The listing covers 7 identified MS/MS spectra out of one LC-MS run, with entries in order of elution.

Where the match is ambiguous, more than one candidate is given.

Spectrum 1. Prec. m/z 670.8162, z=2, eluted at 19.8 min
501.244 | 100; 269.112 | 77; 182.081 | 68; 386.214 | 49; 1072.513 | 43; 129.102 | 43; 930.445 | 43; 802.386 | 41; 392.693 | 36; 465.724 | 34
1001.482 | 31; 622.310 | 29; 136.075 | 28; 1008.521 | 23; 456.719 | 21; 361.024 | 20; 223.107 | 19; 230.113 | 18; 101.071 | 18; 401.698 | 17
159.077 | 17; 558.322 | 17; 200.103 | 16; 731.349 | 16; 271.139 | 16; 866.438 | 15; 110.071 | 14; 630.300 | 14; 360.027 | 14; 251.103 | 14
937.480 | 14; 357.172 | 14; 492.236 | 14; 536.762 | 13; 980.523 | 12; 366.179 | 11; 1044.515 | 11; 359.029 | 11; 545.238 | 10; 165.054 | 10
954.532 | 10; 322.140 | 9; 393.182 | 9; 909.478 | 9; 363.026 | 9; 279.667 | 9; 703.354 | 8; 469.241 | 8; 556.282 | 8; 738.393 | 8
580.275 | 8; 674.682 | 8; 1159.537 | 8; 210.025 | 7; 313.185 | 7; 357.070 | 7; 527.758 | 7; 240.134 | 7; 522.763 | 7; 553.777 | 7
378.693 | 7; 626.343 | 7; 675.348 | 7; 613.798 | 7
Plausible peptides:
* RTQPM[+15.9949]TAQAASY (99%)
Elemental formula: C55H89N17O20S; Precursor neutral mass: 1339.618 Da
Peak identities: imm(Q) at 101.071, imm(Y) at 136.075, internal AS at 159.077, y(1) at 182.081, internal AQ at 200.103, internal TQ at 230.113, y(2)-H2O at 251.103, y(2) at 269.112, internal AQA at 271.139, y(3)-H2O at 322.140, b(6)-H2O(2+) at 357.172, b(6)(2+) at 366.179, b(3) at 386.214, b(7)-H2O(2+) at 392.693, b(7)(2+) at 401.698, b(8)-H2O(2+) at 456.719, b(8)(2+) at 465.724, b(9)-H2O(2+) at 492.236, b(9)(2+) at 501.244, b(10)-H2O(2+) at 527.758, b(10)(2+) at 536.762, internal PM[+15.9949]TAQ at 545.238, b(11)(2+) at 580.275, b(5) at 630.300, a(6) at 703.354, b(6) at 731.349, b(7) at 802.386, b(8) at 930.445, b(9)-CH4SO at 937.480, b(9) at 1001.482, b(10)-CH4SO at 1008.521, b(10) at 1072.513

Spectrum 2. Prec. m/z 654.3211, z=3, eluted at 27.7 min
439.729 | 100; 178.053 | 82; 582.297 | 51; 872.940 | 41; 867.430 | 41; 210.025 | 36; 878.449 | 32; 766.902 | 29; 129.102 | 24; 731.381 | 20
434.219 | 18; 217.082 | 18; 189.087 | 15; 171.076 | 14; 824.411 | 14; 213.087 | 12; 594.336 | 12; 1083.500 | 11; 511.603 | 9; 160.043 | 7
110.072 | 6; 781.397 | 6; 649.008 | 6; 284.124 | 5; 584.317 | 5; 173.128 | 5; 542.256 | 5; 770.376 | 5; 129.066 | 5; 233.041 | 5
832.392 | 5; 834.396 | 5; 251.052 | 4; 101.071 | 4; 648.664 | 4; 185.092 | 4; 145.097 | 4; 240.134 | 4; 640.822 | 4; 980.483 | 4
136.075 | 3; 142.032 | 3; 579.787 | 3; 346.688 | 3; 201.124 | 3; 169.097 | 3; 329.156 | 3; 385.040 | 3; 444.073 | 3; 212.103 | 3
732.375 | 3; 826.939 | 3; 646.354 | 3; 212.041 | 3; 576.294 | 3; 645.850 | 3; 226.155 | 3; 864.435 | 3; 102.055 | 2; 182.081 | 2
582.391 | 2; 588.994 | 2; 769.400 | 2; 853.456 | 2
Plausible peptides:
* TDPDAPSRKDPKYREW (90%)
Elemental formula: C86H129N25O28; Precursor neutral mass: 1959.941 Da
Peak identities: imm(E) at 102.055, imm(Y) at 136.075, a(2) at 189.087, b(2) at 217.082, internal PDA at 284.124, y(6)(2+) at 439.729, b(10)(2+) at 542.256, y(14)(3+) at 582.297, internal PSRKD at 584.317, y(11)(2+) at 731.381, y(12)(2+) at 766.902, y(5) at 781.397, y(13)(2+) at 824.411, y(14)(2+) at 872.940, y(6) at 878.449, b(10) at 1083.500

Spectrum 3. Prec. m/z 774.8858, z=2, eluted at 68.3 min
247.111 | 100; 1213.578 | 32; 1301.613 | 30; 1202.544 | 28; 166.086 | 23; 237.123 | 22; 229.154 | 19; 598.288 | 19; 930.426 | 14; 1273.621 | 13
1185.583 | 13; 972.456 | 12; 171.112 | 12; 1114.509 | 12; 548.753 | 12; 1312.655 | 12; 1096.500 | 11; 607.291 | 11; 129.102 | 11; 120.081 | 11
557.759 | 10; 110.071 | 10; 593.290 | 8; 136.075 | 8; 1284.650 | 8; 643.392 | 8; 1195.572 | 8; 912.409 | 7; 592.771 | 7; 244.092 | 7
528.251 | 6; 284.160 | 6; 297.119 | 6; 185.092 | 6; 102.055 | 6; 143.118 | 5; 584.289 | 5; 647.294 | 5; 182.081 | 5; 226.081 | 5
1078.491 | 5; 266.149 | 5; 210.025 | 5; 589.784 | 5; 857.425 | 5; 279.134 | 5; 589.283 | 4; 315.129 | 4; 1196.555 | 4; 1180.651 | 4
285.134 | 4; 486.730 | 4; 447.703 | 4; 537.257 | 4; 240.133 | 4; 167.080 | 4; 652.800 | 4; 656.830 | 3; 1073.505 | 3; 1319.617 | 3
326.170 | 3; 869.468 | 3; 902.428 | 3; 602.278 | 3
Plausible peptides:
* ENAEGARTTPSVVAF (99%)
Elemental formula: C66H105N19O24; Precursor neutral mass: 1547.757 Da
Peak identities: a(1) at 102.055, imm(F) at 120.081, y(1) at 166.086, b(2)-H2O at 226.081, y(2) at 237.123, b(2) at 244.092, internal PSV-H2O at 266.149, internal PSV at 284.160, b(3)-H2O at 297.119, b(3) at 315.129, b(11)-H2O(2+) at 548.753, b(11)(2+) at 557.759, b(12)-H2O(2+) at 598.288, b(12)(2+) at 607.291, b(13)(2+) at 656.830, a(9) at 902.428, b(9)-H2O at 912.409, b(9) at 930.426, b(11)-H2O at 1096.500, b(11) at 1114.509, a(12) at 1185.583, b(12)-H2O at 1195.572, b(12)-NH3 at 1196.555, b(12) at 1213.578, a(13) at 1284.650, b(13) at 1312.655

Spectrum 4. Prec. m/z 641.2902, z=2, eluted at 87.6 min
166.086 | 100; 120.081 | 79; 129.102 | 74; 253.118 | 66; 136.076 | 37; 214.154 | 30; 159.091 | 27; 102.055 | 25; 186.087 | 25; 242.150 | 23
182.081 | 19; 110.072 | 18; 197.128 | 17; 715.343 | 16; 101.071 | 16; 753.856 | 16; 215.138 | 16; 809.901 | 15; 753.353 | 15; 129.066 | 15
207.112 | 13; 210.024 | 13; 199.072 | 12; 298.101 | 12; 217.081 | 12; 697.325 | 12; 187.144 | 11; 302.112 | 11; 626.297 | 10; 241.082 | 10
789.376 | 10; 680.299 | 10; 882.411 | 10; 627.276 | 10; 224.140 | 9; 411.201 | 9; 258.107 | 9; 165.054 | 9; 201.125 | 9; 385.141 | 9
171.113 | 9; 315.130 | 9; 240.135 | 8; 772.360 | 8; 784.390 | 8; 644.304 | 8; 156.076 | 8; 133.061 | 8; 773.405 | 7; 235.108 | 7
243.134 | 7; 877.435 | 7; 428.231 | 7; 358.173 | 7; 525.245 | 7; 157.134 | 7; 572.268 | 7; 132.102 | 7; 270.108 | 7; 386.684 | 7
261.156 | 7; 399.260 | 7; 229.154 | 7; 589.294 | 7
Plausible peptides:
* QIWDTAGQESF (99%)
Elemental formula: C57H80N14O20; Precursor neutral mass: 1280.566 Da
Peak identities: a(1) at 101.071, imm(E) at 102.055, imm(F) at 120.081, internal AG at 129.066, imm(W) at 159.091, y(1) at 166.086, internal GQ at 186.087, internal DT-H2O at 199.072, a(2) at 214.154, internal DT at 217.081, b(2)-H2O at 224.140, y(2)-H2O at 235.108, b(2) at 242.150, y(2) at 253.118, internal QE at 258.107, internal WD at 302.112, internal GQE at 315.130, internal TAGQ at 358.173, b(3)-NH3 at 411.201, b(3) at 428.231, b(4)-H2O at 525.245, b(5)-H2O at 626.297, b(5)-NH3 at 627.276, b(5) at 644.304, b(6)-H2O at 697.325, b(6) at 715.343, b(7) at 772.360, b(8)-H2O at 882.411

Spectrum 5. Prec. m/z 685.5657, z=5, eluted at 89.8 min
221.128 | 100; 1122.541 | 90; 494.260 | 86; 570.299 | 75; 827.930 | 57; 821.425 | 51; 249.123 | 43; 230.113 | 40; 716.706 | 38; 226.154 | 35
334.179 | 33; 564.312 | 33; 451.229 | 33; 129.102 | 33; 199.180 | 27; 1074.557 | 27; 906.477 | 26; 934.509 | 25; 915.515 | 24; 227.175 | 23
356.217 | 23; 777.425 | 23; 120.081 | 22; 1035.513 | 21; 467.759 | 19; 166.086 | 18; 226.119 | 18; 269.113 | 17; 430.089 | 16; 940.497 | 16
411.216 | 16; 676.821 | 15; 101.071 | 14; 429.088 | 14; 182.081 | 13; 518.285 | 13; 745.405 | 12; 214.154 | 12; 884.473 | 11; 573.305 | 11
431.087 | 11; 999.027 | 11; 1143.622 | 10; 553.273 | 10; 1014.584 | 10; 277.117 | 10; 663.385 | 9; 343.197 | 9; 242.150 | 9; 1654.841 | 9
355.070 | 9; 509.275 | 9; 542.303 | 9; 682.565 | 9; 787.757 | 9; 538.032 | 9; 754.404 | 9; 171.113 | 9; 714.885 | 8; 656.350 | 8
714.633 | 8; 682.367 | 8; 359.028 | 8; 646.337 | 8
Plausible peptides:
* QDRVAPPGLTQIPQIQKTEISFRPNDPKSY (90%)
Elemental formula: C152H243N43O47; Precursor neutral mass: 3422.792 Da
Peak identities: a(1) at 101.071, imm(F) at 120.081, y(1) at 182.081, y(2) at 269.113, b(6)(2+) at 334.179, internal LTQ at 343.197, b(8)(2+) at 411.216, b(9)(2+) at 467.759, y(4) at 494.260, b(10)-H2O(2+) at 509.275, b(10)(2+) at 518.285, a(5) at 542.303, b(5)-NH3 at 553.273, b(5) at 570.299, b(11)-H2O(2+) at 573.305, y(18)(3+) at 716.706, y(19)(3+) at 754.404, b(8) at 821.425, b(9) at 934.509, y(18)(2+) at 1074.557
Probably co-isolated: TFSEENVIREF (2+), giving y(1) at 166.086, b(2) at 249.123, y(3) at 451.229, y(4) at 564.312, y(5) at 663.385, y(6) at 777.425, y(8) at 1035.513, y(9) at 1122.541

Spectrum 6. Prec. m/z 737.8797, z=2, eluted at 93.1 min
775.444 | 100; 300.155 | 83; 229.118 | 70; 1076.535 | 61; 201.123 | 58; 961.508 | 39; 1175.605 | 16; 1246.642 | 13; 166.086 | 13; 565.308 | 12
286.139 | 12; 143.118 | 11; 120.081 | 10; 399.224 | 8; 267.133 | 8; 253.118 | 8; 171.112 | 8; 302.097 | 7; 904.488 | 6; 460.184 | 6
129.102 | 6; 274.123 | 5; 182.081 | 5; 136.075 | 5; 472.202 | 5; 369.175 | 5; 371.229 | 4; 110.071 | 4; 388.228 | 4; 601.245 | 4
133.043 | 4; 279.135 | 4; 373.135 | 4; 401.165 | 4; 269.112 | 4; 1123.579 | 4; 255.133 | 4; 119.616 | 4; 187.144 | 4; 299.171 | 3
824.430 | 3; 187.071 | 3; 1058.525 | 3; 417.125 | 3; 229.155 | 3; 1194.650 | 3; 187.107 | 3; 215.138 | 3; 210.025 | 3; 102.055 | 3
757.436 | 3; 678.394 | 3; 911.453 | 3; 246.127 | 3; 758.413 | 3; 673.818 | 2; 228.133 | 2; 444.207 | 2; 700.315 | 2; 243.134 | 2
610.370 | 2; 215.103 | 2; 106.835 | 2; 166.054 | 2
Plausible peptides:
* DIAVDGEPLGRVSF (99%)
Elemental formula: C65H103N17O22; Precursor neutral mass: 1473.745 Da
Peak identities: imm(E) at 102.055, imm(F) at 120.081, internal AV-CO at 143.118, y(1) at 166.086, internal AV at 171.112, internal GE at 187.071, internal VS at 187.107, a(2) at 201.123, internal VD at 215.103, b(2) at 229.118, y(2) at 253.118, internal AVD at 286.139, b(3) at 300.155, internal DGE at 302.097, a(4) at 371.229, y(7)(2+) at 388.228, b(4) at 399.224, internal VDGE at 401.165, y(5) at 565.308, internal PLGRVS at 610.370, y(6) at 678.394, b(7) at 700.315, y(7)-H2O at 757.436, y(7)-NH3 at 758.413, y(7) at 775.444, y(8) at 904.488, y(9) at 961.508, y(10)-H2O at 1058.525, y(10) at 1076.535, b(11) at 1123.579, y(11) at 1175.605, y(12) at 1246.642

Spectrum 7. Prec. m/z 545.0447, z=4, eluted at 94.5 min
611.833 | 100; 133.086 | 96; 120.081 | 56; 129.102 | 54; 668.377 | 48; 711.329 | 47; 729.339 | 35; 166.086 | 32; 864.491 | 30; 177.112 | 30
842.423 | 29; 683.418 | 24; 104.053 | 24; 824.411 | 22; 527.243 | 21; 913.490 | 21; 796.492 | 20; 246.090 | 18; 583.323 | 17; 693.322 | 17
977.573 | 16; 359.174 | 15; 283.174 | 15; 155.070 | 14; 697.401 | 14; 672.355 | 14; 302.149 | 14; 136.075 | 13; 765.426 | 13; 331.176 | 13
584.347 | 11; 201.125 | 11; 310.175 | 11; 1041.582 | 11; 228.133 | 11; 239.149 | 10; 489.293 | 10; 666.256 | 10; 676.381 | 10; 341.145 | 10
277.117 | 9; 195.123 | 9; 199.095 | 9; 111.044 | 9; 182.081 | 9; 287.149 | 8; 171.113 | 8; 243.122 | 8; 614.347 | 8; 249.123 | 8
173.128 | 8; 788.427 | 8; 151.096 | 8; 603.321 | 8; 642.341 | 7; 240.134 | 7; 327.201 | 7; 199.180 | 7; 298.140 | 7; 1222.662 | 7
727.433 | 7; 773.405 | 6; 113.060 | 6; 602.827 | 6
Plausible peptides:
* EAKTDPSILGGMIVRIGEKY (90%)
Elemental formula: C96H161N25O30S; Precursor neutral mass: 2176.150 Da
Peak identities: imm(M) at 104.053, imm(Y) at 136.075, y(1) at 182.081, internal LGG at 228.133, internal GGM at 246.090, y(2) at 310.175, internal LGGM at 359.174, y(8)(2+) at 489.293, b(5)-H2O at 527.243, y(10)(2+) at 583.323, y(11)-H2O(2+) at 602.827, y(11)-NH3(2+) at 603.321, y(11)(2+) at 611.833, y(12)(2+) at 668.377, b(7)-H2O at 711.329, b(7) at 729.339, y(6) at 765.426, b(8)-H2O at 824.411, b(8) at 842.423, y(7) at 864.491, y(8) at 977.573, y(11) at 1222.662

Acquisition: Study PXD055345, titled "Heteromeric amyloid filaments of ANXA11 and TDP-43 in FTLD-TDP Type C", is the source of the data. Taxon: Homo sapiens. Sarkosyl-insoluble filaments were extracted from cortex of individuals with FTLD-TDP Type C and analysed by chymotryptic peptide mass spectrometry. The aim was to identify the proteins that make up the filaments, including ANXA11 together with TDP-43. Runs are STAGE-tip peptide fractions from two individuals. Sample details: material: prefrontal cortex, sarkosyl-insoluble filament extract; clinical group: FTLD-TDP type C; extract: sarkosyl-insoluble, chymotrypsin digest; fraction: 2. Digestion enzyme: chymotrypsin. Which instrument and fragmentation? Q Exactive Plus and HCD.